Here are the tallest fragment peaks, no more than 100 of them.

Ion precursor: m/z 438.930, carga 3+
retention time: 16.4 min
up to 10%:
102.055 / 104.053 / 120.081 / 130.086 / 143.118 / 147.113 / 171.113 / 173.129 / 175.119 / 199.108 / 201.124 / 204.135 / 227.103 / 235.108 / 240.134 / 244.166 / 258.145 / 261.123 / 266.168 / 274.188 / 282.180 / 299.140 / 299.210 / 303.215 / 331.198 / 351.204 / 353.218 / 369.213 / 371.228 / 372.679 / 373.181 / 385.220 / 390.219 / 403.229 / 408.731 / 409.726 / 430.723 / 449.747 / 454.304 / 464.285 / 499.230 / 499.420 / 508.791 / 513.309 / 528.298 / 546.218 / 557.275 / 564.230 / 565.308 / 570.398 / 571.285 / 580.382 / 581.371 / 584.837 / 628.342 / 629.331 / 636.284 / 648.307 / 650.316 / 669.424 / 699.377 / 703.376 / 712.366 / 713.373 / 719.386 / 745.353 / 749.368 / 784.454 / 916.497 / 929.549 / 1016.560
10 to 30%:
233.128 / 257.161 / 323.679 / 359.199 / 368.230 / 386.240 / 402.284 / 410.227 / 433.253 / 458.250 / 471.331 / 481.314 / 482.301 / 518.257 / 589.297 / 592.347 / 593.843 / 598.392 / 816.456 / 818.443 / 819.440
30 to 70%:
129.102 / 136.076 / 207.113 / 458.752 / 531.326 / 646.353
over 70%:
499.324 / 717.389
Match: KGLSIVADEVRK
Probability: 99%
Molecular formula: C57H103N17O18
Calculated mass: 1313.7667 Da
Intensity explained: 61%
Bonds covered: 10 of 11
Taxon: Akkermansia muciniphila
Measured neutral mass: 1313.768 Da
Order not shown by the fragments: G2-L3
Marked peaks: Imm-E = 102.055, y1-H2O = 129.102, y1-NH3 = 130.086, int GL-CO = 143.118, y1 = 147.113, int GL = 171.113, int LS-CO = 173.129, int LS = 201.124, int GLS-H2O = 240.134, y4-H2O^2 = 257.161, int GLS = 258.145, y4^2 = 266.168, b3-NH3 = 282.180, b3 = 299.210, y2 = 303.215, y5^2 = 323.679, y6^2 = 359.199, b4-H2O = 368.230, b4-NH3 = 369.213, int GLSI = 371.228, int EVR = 385.220, b4 = 386.240, y3 = 402.284, y7^2 = 408.731, p-NH3^3 = 433.253, a5 = 471.331, b5-H2O = 481.314, b5-NH3 = 482.301, b5 = 499.324, y9^2 = 508.791, y4-H2O = 513.309, y4 = 531.326, a6 = 570.398, b6-H2O = 580.382, b6-NH3 = 581.371, b11^2 = 584.837, y11^2 = 593.843, b6 = 598.392, y5-H2O = 628.342, y5-NH3 = 629.331, y5 = 646.353, b7 = 669.424, y6-H2O = 699.377, y6 = 717.389, b8 = 784.454, y7 = 816.456, y8 = 929.549

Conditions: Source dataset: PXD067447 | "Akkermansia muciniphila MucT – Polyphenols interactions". The biological material was derived from Akkermansia muciniphila ATCC BAA-835. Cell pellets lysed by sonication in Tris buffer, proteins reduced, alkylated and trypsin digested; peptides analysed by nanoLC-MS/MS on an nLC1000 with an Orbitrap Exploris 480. Experimental condition: strain: MucT (ATCC BAA-835); material: cells; medium: basal medium; treatment: vehicle control; time: 12 h. The proteins were cleaved with trypsin. Precursors were fragmented using HCD; instrument: Orbitrap Exploris 480.